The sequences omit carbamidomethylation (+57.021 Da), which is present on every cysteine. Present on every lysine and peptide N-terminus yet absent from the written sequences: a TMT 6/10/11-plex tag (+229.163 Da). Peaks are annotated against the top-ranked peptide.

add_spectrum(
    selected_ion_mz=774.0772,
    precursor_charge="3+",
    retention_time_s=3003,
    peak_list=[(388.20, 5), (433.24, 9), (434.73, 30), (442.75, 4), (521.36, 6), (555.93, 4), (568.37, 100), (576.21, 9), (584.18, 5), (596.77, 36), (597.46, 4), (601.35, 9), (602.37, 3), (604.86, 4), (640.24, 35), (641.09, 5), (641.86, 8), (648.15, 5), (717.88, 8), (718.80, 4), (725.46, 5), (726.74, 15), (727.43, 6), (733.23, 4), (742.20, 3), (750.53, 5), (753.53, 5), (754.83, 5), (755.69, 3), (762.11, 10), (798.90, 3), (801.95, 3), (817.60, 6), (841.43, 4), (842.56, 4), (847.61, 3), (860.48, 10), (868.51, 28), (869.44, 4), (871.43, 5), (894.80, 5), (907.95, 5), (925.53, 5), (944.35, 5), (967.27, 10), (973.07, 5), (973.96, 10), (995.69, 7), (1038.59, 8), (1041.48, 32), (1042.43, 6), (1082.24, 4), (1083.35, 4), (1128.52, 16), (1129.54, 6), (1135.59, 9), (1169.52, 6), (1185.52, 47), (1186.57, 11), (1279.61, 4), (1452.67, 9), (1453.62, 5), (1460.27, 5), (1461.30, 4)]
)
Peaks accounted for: 433.24 [y2 +GK]; 601.35 [y4 +PA]; 868.51 [y7 +PP[+15.9949]G]; 434.73 [y7++]; 925.53 [y8 +G]; 1038.59 [y9 +P[+15.9949]]; 1135.59 [y10 +P]; 568.37 [y10++]; 596.77 [y11++ +G]; 1279.61 [y12 +S]; 640.24 [y12++]; 725.46 [y14++ +GI]; 967.27 [y19++]; 995.69 [y20++ +G]; 388.20 [b2 +TG]; 871.43 [b7]; 1041.48 [b9 +GI]; 1128.52 [b10 +S]; 1185.52 [b11 +G]; 641.86 [b12++ +P]; 1452.67 [b14 +P[+15.9949]G]; 726.74 [b14++]; 860.48 [b17++ +PP[+15.9949]G]; 973.07 [b20++ +PAG]; 717.88 [b14-H2O++]; 602.37 [y4 M+1]; 869.44 [y7 M+1]; 1042.43 [b9 M+1]; 1129.54 [b10 M+1]; 1186.57 [b11 M+1]; 1453.62 [b14 M+1]
Top hit: TGP[+15.9949]P[+15.9949]GP[+15.9949]SGISGPP[+15.9949]GPP[+15.9949]GPAGK
Conf.: 70%
Not ruled out: something else, probability 30%

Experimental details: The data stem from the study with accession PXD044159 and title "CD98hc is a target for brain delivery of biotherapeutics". Species of origin: Homo sapiens. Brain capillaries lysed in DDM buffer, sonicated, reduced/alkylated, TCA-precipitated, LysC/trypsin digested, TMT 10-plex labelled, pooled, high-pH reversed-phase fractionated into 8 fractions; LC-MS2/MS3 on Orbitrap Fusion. Protein cleavage by trypsin. Acquisition details: instrument Orbitrap Fusion, fragmentation CID. Expect fragment mass errors of up to 0.5 m/z.